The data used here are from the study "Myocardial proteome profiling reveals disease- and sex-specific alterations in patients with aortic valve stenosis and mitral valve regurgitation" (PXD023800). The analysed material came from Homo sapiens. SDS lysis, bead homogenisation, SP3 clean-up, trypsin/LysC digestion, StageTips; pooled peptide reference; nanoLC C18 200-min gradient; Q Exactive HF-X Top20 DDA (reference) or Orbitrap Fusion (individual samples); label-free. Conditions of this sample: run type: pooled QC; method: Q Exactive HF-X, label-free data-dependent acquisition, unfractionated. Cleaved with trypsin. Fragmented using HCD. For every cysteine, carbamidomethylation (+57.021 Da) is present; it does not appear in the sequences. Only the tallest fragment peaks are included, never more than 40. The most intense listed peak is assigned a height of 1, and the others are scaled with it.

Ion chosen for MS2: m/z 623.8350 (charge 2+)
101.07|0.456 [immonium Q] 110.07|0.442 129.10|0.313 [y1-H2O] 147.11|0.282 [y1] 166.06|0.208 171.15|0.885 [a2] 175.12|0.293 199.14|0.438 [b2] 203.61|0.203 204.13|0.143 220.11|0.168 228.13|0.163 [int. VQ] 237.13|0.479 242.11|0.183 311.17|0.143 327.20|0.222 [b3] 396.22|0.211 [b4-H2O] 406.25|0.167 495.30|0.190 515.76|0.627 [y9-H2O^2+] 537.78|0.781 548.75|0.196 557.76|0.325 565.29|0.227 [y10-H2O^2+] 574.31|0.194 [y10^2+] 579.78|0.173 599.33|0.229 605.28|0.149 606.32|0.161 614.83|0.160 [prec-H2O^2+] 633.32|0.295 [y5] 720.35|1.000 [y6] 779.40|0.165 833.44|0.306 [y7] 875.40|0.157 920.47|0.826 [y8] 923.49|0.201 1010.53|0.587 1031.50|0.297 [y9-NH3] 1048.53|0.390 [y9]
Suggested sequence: VVQSISTQQEK
Probability correct: 99%
Alternative assignments: none found
PTMs: none | Chemical formula: C52H91N15O20 | Theoretical neutral mass: 1245.6565 Da | Backbone bonds with an ion: 7 of 10 | Protein: ATP synthase peripheral stalk subunit b, mitochondrial (ATP5PB, P24539) | Position in protein: 223-233